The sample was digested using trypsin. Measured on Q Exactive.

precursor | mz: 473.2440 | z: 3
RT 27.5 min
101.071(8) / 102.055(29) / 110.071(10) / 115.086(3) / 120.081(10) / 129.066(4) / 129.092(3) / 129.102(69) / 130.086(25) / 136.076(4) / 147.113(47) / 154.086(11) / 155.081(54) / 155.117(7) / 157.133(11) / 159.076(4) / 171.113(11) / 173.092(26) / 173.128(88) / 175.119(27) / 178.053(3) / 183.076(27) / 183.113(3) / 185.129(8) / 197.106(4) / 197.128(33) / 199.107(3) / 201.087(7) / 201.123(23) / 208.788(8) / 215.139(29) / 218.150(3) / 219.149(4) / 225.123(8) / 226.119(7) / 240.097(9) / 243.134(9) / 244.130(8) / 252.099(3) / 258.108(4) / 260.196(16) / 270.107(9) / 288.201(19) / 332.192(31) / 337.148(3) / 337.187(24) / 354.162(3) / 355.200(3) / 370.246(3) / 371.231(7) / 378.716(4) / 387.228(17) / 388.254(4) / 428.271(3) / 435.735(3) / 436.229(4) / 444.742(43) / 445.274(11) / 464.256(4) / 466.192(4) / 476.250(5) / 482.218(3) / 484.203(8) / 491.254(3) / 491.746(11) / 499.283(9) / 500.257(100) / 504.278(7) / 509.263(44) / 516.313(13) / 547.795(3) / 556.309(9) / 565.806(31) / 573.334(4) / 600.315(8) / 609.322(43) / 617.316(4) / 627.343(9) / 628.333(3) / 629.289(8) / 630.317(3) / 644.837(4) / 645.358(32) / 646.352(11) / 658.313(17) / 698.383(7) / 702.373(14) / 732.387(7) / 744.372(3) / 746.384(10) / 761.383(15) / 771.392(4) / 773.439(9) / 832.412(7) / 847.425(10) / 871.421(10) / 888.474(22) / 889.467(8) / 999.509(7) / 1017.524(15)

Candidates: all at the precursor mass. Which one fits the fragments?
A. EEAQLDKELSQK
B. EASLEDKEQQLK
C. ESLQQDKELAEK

Candidate B, EASLEDKEQQLK.

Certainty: confident
Assignments: 500.257 y8-H2O²⁺, 173.128 int. SL-CO, 129.102 y1-H2O, 147.113 y1, 509.263 y8²⁺, 444.742 y7²⁺, 609.322 y10²⁺, 645.358 y5, 565.806 y9²⁺, 102.055 a1, 215.139 int. LE-CO, 183.076 b2-H2O, 173.092 a2, 130.086 y1-NH3, 201.123 int. SL, 888.474 y7, 387.228 y6²⁺, 260.196 y2, 1017.524 y8, 516.313 y4, 240.097 int. EQ-H2O, 243.134 int. LE, 627.343 y5-H2O, 270.107 b3-H2O, 773.439 y6, 499.283 y4-NH3, 225.123 int. LE-H2O, 101.071 immonium Q, 244.130 int. DK, 600.315 y10-H2O²⁺, 999.509 y8-H2O, 201.087 b2, 371.231 y3-NH3, 258.108 int. EQ, 436.229 y7-NH3²⁺, 644.837 y11²⁺, 388.254 y3, 159.076 int. AS, 378.716 y6-NH3²⁺, 183.113 int. SL-H2O, 435.735 y7-H2O²⁺, 628.333 y5-NH3, 370.246 y3-H2O